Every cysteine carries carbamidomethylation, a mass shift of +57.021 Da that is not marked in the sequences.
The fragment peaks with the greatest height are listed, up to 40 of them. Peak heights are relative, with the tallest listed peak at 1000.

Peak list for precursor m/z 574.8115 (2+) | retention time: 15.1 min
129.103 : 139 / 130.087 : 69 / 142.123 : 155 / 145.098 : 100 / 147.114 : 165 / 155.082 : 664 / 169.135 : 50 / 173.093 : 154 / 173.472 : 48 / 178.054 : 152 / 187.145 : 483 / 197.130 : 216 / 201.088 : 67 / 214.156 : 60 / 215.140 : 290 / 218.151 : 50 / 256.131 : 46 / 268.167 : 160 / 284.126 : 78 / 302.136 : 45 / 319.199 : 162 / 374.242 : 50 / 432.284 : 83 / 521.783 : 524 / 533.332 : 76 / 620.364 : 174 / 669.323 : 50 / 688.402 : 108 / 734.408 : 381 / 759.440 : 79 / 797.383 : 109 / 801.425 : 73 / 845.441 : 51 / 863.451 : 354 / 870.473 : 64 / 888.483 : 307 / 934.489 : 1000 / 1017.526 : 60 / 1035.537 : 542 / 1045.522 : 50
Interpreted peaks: y1 = 147.114, y2 = 218.151, y3 = 319.199, y4 = 432.284, y5 = 533.332, y6 = 620.364, y7 = 734.408, y8 = 863.451, y9 = 934.489, y10 = 1035.537, b2 = 215.140, y1-H2O = 129.103, y1-NH3 = 130.087, y8-H2O = 845.441, y10-H2O = 1017.526, b2-H2O = 197.130, b3-H2O = 268.167, a2 = 187.145, internal TA-CO = 145.098, internal TA-H2O = 155.082, internal TA = 173.093, internal AE = 201.088, internal TAE-H2O = 284.126, internal TAE = 302.136
Proposed sequence: ITAENSTLTAK
Confidence: 0.99
Formula: C48H85N13O19
Monoisotopic mass: 1147.6085 Da
Share of listed intensity explained: 74%
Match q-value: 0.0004
From protein: DNA recombination protein RmuC (KsCSTR_32960, Q1Q4J9)
Taxon: Kuenenia stuttgartiensis

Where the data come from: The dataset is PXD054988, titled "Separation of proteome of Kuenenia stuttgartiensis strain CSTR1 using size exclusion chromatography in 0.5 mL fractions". Taxon: Candidatus Kuenenia stuttgartensis. Experimental condition: run type: fraction series; strain: CSTR1; material: cell extract; extract: size exclusion fraction F4 (0.5 mL); fraction: F4. The sample was digested using trypsin. Fragmentation: HCD; instrument: Orbitrap Fusion.